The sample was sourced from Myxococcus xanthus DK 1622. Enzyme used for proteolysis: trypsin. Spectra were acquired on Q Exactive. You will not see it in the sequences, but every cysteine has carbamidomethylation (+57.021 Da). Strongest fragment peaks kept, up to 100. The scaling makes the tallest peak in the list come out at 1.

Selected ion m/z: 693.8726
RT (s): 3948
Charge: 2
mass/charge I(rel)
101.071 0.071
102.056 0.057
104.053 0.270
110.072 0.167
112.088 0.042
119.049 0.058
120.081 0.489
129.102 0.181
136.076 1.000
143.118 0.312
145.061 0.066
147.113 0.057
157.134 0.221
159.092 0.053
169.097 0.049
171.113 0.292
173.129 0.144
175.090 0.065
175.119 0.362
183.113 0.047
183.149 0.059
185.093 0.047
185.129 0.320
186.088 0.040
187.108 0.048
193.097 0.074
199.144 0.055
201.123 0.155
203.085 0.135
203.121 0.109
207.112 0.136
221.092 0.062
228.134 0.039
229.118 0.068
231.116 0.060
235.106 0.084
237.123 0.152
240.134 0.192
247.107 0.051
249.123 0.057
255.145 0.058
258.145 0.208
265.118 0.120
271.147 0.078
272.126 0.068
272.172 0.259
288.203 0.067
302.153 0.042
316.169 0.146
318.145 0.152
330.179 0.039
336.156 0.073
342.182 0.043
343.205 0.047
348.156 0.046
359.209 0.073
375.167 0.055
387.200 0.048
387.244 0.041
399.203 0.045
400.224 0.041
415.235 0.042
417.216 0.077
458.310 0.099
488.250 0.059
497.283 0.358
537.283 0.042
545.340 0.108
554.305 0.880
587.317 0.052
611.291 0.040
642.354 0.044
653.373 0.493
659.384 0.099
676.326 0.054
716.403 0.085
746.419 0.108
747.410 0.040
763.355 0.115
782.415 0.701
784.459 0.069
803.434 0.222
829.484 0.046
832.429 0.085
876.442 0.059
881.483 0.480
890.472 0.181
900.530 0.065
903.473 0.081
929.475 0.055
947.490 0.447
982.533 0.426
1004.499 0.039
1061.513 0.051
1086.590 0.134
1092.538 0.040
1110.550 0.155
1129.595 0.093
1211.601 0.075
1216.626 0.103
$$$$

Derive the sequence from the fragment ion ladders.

The precursor at m/z 693.8726 with charge 2+ has a neutral mass of 1385.731 Da.

Stepping through the y ions from the C-terminus, beginning from water plus a proton (19.018):
y1 175.119: +156.101 = R
y2 272.172: +97.053 = P
y3 343.205: +71.033 = A
y5 497.283: +154.078 = a gap consistent with G + P
y6 554.305: +57.022 = G
y7 653.373: +99.068 = V
y8 782.415: +129.042 = E
y9 881.483: +99.068 = V
y10 982.533: +101.050 = T
y11 1129.595: +147.062 = F
y12 1216.626: +87.031 = S
From the end of the y ladder to the whole peptide (MH+): 170.11 = a gap consistent with A + V, or G + L/I

Series: b; read from: N-terminus; start: a proton (1.007):
b2 171.113: +170.106 = a gap consistent with A + V, or G + L/I
b3 258.145: +87.032 = S

So far the sequence reads {170.106}SFTVEVG{154.078}APR, with masses in place of the unread parts.

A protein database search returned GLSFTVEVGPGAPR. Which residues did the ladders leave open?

- GL: calculated 170.106, observed 170.106
- PG: calculated 154.074, observed 154.078
Calculated mass 1385.730 Da; observed 1385.731 Da.

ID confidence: 0.99
Identified fragments:
ion	m/z
y(1)	175.119
y(2)	272.172
y(3)	343.205
y(5)	497.283
y(6)	554.305
y(7)	653.373
y(8)	782.415
y(9)	881.483
y(10)	982.533
y(11)	1129.595
y(12)	1216.626
b(2)	171.113
b(3)	258.145
y(2)-NH3	255.145
y(6)-NH3	537.283
b(3)-H2O	240.134
b(4)-H2O	387.200
b(5)-H2O	488.250
b(6)-H2O	587.317
a(2)	143.118
int(AP)	169.097
int(LS-CO)	173.129
int(LS-H2O)	183.113
int(LS)	201.123
int(SF-CO)	207.112
int(VE)	229.118
int(SF)	235.106
int(FT)	249.123
int(SFT-H2O)	318.145
int(SFT)	336.156
imm(E)	102.056
imm(R-NH3)	112.088
imm(F)	120.081
Likely interfering peptide: LAMVSTTYTYGSGSNSGLLR, charge 3, m/z 693.34; its peaks: b(2) 185.129, y(2) 288.203, b(3) 316.169, b(4) 415.235, y(4) 458.310, y(5) 545.340, y(6) 659.384, y(7) 746.419, y(8) 803.434, y(9) 890.472, y(10) 947.490, y(11) 1110.550, y(12) 1211.601